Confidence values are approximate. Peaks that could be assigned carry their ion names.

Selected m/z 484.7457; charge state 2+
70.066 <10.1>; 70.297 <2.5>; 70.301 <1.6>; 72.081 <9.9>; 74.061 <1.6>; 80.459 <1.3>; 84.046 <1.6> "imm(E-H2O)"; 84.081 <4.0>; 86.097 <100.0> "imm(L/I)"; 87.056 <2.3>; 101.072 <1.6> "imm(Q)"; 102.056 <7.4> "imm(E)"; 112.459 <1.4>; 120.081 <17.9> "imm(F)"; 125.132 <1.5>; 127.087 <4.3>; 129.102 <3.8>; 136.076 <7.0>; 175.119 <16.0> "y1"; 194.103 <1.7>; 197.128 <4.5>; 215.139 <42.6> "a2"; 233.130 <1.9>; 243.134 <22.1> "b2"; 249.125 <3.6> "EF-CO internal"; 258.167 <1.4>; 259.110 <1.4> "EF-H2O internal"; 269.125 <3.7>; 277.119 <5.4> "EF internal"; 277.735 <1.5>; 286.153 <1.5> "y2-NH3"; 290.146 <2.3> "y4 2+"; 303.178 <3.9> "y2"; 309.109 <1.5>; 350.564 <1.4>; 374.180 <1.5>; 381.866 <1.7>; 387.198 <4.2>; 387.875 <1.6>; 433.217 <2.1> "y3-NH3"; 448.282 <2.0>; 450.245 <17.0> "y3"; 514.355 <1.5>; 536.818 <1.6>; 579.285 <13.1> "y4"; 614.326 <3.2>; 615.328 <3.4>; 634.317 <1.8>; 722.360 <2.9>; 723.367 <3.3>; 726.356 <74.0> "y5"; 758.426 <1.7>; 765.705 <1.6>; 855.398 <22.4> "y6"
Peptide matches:
1. LEFEFQR (firm)
Modifications: none
Formula: C45H65N11O13
Mass error: +0.5 ppm
Source protein: Cell division protein ZapE (zapE, Q9HVX7)
Residues: 338-344
Protein's organism: Pseudomonas aeruginosa
Measured neutral mass: 967.477 Da

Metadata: The material is from Pseudomonas aeruginosa BWHPSA046. Conditions of this sample: strain: PAO1; material: total cell lysate; extract: streptavidin enrichment of desthiobiotin-clicked proteins. Digestion: trypsin. Instrument: Q Exactive Plus. Charge deconvolution was applied to those fragments whose charge was readable.